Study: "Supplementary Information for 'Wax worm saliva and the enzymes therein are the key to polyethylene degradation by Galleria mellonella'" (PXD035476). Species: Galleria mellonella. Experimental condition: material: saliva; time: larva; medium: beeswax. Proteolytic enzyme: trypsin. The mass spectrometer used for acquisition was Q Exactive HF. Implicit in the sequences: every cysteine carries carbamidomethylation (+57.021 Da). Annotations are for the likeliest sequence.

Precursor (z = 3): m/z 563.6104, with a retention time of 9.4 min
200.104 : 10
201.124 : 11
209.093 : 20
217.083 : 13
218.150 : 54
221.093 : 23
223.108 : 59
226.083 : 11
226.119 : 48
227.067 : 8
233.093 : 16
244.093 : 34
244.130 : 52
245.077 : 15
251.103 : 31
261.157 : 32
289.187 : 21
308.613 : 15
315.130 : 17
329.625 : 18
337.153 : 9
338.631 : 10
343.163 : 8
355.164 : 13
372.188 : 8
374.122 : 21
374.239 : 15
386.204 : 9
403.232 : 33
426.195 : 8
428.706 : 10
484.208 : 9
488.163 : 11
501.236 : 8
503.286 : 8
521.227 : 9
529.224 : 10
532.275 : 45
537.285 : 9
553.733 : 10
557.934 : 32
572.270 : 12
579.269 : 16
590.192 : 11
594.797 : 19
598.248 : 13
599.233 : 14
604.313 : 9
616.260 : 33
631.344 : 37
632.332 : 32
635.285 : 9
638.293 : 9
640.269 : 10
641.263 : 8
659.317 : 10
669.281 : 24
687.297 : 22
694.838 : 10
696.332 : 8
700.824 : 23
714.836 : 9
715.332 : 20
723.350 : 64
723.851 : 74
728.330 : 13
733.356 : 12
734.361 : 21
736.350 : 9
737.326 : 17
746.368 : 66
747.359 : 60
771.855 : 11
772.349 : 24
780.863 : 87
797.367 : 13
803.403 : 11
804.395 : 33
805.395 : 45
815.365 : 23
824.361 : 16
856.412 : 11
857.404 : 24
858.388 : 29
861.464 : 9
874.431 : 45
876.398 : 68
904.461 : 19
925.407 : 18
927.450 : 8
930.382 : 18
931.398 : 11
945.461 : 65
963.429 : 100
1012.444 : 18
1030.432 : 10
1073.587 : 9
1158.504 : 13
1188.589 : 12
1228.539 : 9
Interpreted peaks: 218.150: y2 +AK, 289.187: y3 +A, 403.232: y4 +N, 532.275: y5 +E, 631.344: y6 +V, 746.368: y7 +D, 874.431: y8 +Q, 945.461: y9 +A, 537.285: y10^2+ +K, 1188.589: y11 +D, 594.797: y11^2+, 659.317: y12^2+ +E, 694.838: y13^2+ +A, 723.350: y14^2+ +G, 780.863: y15^2+ +N[Deamidated], 244.130: b2 +KN[Deamidated], 372.188: b4 +GA, 501.236: b5 +E, 616.260: b6 +D, 700.824: b13^2+, 771.855: b15^2+ +AA, 201.124: y2-NH3, 386.204: y4-NH3, 856.412: y8-H2O, 857.404: y8-NH3, 927.450: y9-H2O, 714.836: y14-NH3^2+, 772.349: y15-NH3^2+, 226.119: b2-H2O, 355.164: b4-NH3, 484.208: b5-NH3, 598.248: b6-H2O, 599.233: b6-NH3, 521.227: b10-NH3^2+, 635.285: b12-NH3^2+, 557.934: parent-NH3^3+, 200.104: int. AQ, 217.083: int. ED-CO, 227.067: int. ED-H2O, 244.093: int. QD, 245.077: int. ED, 315.130: int. AQD, 343.163: int. QDV, 723.851: y14^2+ iso1
Ranking:
  KN[Deamidated]GAEDKAQDVENAAK (confidence 0.99)
PTMs: deamidation on N2
Chemical formula: C68H113N21O29
Calculated mass: 1687.8013 Da
Precursor mass error: +4.8 ppm
Bonds covered: 15 of 15
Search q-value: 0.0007
Precursor neutral mass: 1687.809 Da